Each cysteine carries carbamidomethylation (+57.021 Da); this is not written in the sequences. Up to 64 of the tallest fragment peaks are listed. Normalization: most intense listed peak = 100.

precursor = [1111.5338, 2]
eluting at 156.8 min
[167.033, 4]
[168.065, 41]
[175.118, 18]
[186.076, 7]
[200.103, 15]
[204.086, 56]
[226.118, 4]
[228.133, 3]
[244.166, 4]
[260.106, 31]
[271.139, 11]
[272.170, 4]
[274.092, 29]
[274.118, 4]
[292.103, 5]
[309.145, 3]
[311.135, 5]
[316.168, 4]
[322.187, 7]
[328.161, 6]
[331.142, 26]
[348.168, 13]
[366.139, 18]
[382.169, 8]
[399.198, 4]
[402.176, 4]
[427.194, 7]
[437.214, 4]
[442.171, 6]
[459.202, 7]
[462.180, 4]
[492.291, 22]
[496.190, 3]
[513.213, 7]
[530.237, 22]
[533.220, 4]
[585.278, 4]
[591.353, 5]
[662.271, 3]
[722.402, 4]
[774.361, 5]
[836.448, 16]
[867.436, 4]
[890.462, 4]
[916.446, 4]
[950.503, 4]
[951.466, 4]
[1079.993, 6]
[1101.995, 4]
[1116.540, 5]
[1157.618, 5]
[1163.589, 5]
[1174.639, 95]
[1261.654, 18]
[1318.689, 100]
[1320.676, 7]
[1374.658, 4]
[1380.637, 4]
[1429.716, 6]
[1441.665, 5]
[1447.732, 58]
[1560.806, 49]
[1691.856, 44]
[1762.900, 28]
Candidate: MQAQAMLEGSPQLNMVGLFR isolated at M+1 (0.90)
Modified residues: none
Chemical formula: C95H157N27O28S3
Monoisotopic mass: 2220.0854 Da
Bonds covered: 15 of 19
From protein: Mitochondrial adenyl nucleotide antiporter SLC25A24 (SLC25A24, Q6NUK1)
Observed mass: 2221.053 Da (M+1 peak)
Order not shown by the fragments: M1-Q2, P11-L13, G17-L18
Marked peaks:
175.118 → y1
200.103 → internal QA
226.118 → internal PQ
228.133 → internal LN
260.106 → b2
271.139 → internal AQA
316.168 → internal AML
322.187 → y2
328.161 → internal QAQ
331.142 → b3
399.198 → internal QAQA
442.171 → b4-NH3
459.202 → b4
492.291 → y4
513.213 → b5-NH3
530.237 → b5
591.353 → y5
722.402 → y6
774.361 → b7
836.448 → y7
1157.618 → y10-NH3
1174.639 → y10
1261.654 → y11
1318.689 → y12
1429.716 → y13-H2O
1447.732 → y13
1560.806 → y14
1691.856 → y15
1762.900 → y16

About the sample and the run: Material from Homo sapiens was analysed. Experimental condition: material: colon mucosal biopsy (sigmoid colon); clinical group: healthy; treatment: snap frozen; time: 0 min before stabilization; method: label-free nanoLC-MS/MS, Q Exactive Plus, positive HCD. The digest was prepared with trypsin. MS2 fragmentation method: HCD.